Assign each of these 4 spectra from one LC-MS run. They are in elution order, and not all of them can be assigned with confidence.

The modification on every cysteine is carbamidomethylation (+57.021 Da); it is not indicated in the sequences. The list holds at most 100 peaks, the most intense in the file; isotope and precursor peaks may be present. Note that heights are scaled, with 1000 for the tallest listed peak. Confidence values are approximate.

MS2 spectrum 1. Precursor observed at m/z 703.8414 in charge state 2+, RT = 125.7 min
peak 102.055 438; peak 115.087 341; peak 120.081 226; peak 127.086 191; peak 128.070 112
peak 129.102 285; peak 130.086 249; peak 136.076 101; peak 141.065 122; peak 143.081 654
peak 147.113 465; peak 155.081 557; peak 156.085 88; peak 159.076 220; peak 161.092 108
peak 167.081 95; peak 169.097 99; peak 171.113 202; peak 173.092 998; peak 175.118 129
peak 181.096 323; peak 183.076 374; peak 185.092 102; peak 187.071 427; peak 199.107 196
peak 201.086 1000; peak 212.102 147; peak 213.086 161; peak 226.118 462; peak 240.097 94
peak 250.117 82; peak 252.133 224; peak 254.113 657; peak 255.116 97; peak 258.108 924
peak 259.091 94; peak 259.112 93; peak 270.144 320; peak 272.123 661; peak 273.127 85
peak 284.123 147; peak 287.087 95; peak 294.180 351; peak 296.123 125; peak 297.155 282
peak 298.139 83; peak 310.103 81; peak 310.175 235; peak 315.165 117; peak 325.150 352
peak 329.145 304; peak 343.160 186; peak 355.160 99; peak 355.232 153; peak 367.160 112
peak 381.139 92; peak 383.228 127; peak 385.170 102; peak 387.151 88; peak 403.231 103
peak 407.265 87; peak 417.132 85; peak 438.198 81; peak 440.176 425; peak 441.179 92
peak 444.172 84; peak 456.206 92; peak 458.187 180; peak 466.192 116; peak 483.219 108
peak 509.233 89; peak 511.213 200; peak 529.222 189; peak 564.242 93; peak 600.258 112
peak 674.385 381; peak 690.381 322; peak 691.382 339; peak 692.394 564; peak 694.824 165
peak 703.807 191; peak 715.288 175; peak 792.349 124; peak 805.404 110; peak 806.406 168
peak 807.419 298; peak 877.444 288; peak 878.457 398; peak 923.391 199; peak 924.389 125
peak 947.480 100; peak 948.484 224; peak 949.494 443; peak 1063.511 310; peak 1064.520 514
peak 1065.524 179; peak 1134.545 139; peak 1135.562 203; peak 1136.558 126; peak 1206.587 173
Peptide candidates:
1) EAAADAADP(+15.99)TAIFK: 0.70
Annotated peaks: y1 147.113, y2 294.180, y3 407.265, y6 692.394, y7 807.419, y8 878.457, y9 949.494, y10 1064.520, y11 1135.562, y12 1206.587, b2 201.086, b3 272.123, b4 343.160, b5 458.187, b6 529.222, b7 600.258, b8 715.288, y1-H2O 129.102, y1-NH3 130.086, y6-H2O 674.385, b2-H2O 183.076, b3-H2O 254.113, b4-H2O 325.150, b5-H2O 440.176, b6-H2O 511.213, a1 102.055, a2 173.092, a4 315.165, AA-CO internal 115.087, AA internal 143.081, AD-CO internal 159.076, AD internal 187.071, AAD internal 258.108, AAAD internal 329.145, imm. F 120.081, b3-H2O isotope 255.116, AAD internal isotope 259.112, b3 isotope 273.127, b5-H2O isotope 441.179, y10 isotope 1065.524, y11 isotope 1136.558

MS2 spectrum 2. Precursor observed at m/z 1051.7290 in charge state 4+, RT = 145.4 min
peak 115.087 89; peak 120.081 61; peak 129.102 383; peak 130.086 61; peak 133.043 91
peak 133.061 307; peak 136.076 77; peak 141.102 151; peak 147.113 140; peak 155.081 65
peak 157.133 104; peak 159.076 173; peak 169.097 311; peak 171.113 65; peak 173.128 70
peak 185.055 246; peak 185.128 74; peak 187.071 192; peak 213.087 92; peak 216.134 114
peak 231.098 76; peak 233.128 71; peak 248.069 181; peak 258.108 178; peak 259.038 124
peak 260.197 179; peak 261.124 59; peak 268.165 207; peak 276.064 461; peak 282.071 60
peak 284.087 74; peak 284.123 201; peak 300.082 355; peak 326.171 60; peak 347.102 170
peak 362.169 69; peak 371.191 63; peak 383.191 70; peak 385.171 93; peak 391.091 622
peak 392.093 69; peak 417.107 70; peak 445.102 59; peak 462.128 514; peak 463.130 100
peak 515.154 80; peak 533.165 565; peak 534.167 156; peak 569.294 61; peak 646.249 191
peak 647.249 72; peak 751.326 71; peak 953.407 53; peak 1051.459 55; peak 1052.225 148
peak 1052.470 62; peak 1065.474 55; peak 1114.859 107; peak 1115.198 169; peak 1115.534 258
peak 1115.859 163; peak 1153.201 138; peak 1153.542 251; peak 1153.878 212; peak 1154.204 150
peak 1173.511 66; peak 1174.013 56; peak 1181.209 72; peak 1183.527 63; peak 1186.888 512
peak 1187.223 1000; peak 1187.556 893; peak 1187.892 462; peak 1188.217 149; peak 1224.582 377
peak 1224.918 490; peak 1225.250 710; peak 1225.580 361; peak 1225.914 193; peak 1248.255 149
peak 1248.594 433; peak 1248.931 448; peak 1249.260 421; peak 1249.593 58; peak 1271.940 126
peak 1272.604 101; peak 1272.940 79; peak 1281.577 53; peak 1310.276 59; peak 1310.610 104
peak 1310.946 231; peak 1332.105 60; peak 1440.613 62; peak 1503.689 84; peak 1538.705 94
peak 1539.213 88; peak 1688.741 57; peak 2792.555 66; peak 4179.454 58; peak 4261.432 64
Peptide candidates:
1) DCDAAITDPAVATELTSKPYTVDSDKADAN(+0.98)ISNSCEDIK picked at isotope +2: 0.85
Annotated peaks: y1 147.113, y2 260.197, y6 751.326, b2 276.064, b3 391.091, b4 462.128, b5 533.165, b6 646.249, y1-H2O 129.102, y1-NH3 130.086, b5-H2O 515.154, a2 248.069, DAA internal 258.108, PAV internal 268.165, DPA internal 284.123, CDA internal 347.102, PYT internal 362.169, DAAI internal 371.191, DPAV internal 383.191, TDPA internal 385.171, PAVATE internal 569.294, imm. C(cam) 133.043, imm. Y 136.076, b3 isotope 392.093, b4 isotope 463.130, b5 isotope 534.167, b6 isotope 647.249

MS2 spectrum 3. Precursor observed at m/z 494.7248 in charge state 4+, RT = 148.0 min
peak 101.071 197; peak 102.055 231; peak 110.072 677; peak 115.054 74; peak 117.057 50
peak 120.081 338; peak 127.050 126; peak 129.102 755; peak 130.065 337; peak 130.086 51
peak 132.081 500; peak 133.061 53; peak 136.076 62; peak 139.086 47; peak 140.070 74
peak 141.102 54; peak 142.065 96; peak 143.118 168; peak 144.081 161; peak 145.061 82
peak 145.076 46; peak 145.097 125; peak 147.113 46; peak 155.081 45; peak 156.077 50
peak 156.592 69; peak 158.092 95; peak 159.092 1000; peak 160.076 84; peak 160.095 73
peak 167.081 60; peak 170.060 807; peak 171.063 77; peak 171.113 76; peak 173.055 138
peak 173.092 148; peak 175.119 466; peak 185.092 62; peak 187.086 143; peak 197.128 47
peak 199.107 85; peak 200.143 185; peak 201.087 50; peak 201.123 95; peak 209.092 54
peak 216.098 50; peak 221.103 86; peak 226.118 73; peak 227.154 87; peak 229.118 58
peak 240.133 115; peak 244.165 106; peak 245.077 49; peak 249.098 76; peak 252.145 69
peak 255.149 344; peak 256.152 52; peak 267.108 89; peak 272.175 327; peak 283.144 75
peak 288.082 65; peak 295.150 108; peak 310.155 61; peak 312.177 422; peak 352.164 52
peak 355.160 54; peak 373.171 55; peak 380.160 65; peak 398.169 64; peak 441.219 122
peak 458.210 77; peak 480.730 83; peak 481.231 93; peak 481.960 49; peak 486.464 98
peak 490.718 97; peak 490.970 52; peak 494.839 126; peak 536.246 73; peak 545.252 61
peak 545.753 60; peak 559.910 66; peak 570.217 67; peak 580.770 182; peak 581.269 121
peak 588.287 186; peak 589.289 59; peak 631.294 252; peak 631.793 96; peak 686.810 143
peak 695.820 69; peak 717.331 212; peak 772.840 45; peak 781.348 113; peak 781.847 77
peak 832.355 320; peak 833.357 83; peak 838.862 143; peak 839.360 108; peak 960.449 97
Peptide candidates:
1) WLDGN(+0.98)QTAEKDEFEHR: 0.95
Annotated peaks: y1 175.119, y2 312.177, y2++ 156.592, y3 441.219, y4 588.287, y5 717.331, y6 832.355, y7 960.449, y7++ 480.730, y8++ 545.252, y9++ 580.770, y10++ 631.294, y13++ 781.348, y14++ 838.862, y1-NH3 158.092, y2-NH3 295.150, y8-H2O++ 536.246, y11-NH3++ 686.810, y13-NH3++ 772.840, b5-NH3 570.217, a2 272.175, DG-CO internal 145.061, TA-CO internal 145.097, TA-H2O internal 155.081, DG internal 173.055, TA internal 173.092, AE internal 201.087, LD-CO internal 201.123, LD internal 229.118, DE internal 245.077, EH-H2O internal 249.098, EH internal 267.108, DGN(+0.98) internal 288.082, EKD-H2O internal 355.160, EKD internal 373.171, imm. Q 101.071, imm. E 102.055, imm. H 110.072, imm. F 120.081, imm. W 159.092, imm. W isotope 160.095, y7++ isotope 481.231, y8++ isotope 545.753, y9++ isotope 581.269, y4 isotope 589.289, y10++ isotope 631.793, y13++ isotope 781.847, y6 isotope 833.357, y14++ isotope 839.360

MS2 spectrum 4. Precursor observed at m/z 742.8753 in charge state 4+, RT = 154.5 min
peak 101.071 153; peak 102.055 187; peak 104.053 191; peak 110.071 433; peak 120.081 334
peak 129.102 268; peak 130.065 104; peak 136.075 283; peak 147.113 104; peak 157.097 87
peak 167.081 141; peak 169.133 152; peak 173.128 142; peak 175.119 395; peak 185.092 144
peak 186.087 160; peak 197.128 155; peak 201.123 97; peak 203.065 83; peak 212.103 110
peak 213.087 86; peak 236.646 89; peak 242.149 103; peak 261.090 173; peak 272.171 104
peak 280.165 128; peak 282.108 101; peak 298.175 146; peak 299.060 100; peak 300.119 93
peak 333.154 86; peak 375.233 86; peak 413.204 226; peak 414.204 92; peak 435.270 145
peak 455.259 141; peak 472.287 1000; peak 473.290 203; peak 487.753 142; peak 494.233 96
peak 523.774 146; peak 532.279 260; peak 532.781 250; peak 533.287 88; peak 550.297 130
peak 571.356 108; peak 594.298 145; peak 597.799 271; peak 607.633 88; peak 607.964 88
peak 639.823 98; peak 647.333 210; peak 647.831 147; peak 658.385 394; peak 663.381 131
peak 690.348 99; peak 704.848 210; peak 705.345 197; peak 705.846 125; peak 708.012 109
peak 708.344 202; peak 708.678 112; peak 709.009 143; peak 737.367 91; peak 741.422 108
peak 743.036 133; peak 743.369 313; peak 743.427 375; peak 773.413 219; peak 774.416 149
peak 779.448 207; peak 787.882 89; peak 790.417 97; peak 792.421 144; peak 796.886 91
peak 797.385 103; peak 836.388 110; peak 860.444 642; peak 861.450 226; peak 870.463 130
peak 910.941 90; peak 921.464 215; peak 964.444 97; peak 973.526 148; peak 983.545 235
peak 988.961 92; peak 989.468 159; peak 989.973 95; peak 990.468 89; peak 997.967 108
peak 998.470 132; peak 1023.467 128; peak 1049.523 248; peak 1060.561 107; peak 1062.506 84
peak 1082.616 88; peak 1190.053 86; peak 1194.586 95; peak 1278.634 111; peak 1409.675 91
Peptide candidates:
1) KAQHEPVTTAMVDPSLDSSLSDSVPVTR picked at isotope +1: 0.99
Annotated peaks: y1 175.119, y3 375.233, y4 472.287, y4++ 236.646, y5 571.356, y6 658.385, y7 773.413, y8 860.444, y9 973.526, y10 1060.561, b5 594.298, b7 790.417, b10++ 532.279, b11 1194.586, b11++ 597.799, b12++ 647.333, b13++ 704.848, b15++ 796.886, b17++ 910.941, b17+++ 607.633, b19++ 997.967, y4-NH3 455.259, b9-H2O++ 487.753, b15-H2O++ 787.882, b19-H2O++ 988.961, b19-NH3++ 989.468, b23-H2O++ 1190.053, PS-CO internal 157.097, PS-H2O internal 167.081, PV-CO internal 169.133, VT-CO internal 173.128, PS internal 185.092, PV internal 197.128, VT internal 201.123, DS internal 203.065, DP internal 213.087, PVT-H2O internal 280.165, DPS-H2O internal 282.108, PVT internal 298.175, DPS internal 300.119, DPSL internal 413.204, imm. Q 101.071, imm. E 102.055, imm. M 104.053, imm. H 110.071, DPSL internal isotope 414.204, y4 isotope 473.290, b10++ isotope 532.781, b10++ 2nd isotope 533.287, b17+++ isotope 607.964, b12++ isotope 647.831, b13++ isotope 705.345, b13++ 2nd isotope 705.846, y7 isotope 774.416, b15++ isotope 797.385, y8 isotope 861.450, b19-NH3++ isotope 989.973, b19-NH3++ 2nd isotope 990.468, b19++ isotope 998.470

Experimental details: Sample species: Brugia malayi. The study maps N-linked glycosylation sites across the proteome of the filarial parasite Brugia malayi at three host stages: adult female worms, adult male worms and microfilariae. Tryptic peptides were deglycosylated with PNGase F in 18O water, either without enrichment (total) or after Fbs1-GYR enrichment of N-glycopeptides. Each stage sample was a pooled lysate analysed in technical triplicate. Conditions of this sample: material: whole worms; time: adult male; treatment: PNGase F deglycosylation in 18O water; extract: total tryptic peptides (no enrichment). Enzymatic digestion was performed using trypsin. The spectra were recorded on Q Exactive.